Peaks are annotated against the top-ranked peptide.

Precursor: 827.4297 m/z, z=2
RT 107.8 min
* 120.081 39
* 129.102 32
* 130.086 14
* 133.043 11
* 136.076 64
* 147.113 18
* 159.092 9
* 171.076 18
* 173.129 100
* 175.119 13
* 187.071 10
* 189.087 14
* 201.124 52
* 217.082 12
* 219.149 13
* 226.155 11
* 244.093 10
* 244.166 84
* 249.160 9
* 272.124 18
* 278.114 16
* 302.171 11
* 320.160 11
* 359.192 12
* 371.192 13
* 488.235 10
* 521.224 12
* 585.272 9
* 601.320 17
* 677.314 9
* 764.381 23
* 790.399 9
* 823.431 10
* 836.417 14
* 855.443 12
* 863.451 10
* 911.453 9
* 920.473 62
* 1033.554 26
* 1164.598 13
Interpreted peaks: y_1 +K (147.11), y_2 +P (244.17), y_3 +D (359.19), y_4 +E (488.24), y_5 +L (601.32), y_6 +Y (764.38), y_7 +V (863.45), y_8 +G (920.47), y_9 +L (1033.55), y_10 +M (1164.60), b_2 +TV (201.12), b_3 +T (302.17), y_1-H2O (129.10), y_1-NH3 (130.09), y_2-H2O (226.16), b_4-H2O (371.19), a_2 (173.13), TS-H2O internal (171.08), TS internal (189.09), GVY internal (320.16), YLED internal (521.22), imm(Y) (136.08)
Leading candidate: TVTSTMLGVYLEDPK (probable)
Modifications: none
Precursor error: +7.1 ppm
Bonds covered: 12 of 14
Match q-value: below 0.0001
Order taken from the database: T1-V2, S4-T5

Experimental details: Organism(s): Dicentrarchus labrax. Enzymatic digestion was performed using trypsin. Measurements were performed with Q Exactive as the instrument.